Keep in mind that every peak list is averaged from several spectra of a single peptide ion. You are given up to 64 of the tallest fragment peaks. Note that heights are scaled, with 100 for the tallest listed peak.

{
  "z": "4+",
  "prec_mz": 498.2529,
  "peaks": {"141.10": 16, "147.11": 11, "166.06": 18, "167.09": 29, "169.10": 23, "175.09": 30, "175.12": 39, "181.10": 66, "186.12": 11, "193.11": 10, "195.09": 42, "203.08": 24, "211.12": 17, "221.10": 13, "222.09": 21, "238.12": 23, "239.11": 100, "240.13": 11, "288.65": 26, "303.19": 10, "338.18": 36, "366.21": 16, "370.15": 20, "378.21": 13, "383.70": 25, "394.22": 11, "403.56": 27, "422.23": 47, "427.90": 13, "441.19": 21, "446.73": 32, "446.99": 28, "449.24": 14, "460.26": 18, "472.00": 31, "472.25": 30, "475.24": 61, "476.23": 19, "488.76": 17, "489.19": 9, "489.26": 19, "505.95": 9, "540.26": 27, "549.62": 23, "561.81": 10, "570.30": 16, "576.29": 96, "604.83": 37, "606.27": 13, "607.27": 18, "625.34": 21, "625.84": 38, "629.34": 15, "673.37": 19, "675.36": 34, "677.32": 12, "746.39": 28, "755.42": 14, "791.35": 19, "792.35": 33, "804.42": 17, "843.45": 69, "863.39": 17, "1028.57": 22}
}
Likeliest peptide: THMAVHPM(cam)GKPAVTHYR (0.90); alternatively THMAVHPMGK(cam)PAVTHYR (0.05)
Localization is not certain.
PTMs: carbamidomethylation on M8
Explained intensity: 48%
Order not fixed by the main ion series: T1-H2, P7-M8, G9-K10
Labelled peaks for the first candidate: 141.10 (internal PA-28) | 169.10 (internal PA) | 175.09 (internal MA-28) | 175.12 (y1) | 186.12 (internal GK) | 203.08 (internal MA) | 211.12 (a2) | 238.12 (y3^2+) | 239.11 (b2) | 288.65 (y4^2+) | 338.18 (y2) | 370.15 (b3) | 422.23 (y7^2+) | 441.19 (b4) | 475.24 (y3) | 476.23 (y3 isotope) | 540.26 (b5) | 576.29 (y4) | 675.36 (y5) | 677.32 (b6) | 746.39 (y6) | 843.45 (y7) | 1028.57 (y9)

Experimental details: Biological source: Escherichia coli. Method used for fragmentation: HCD.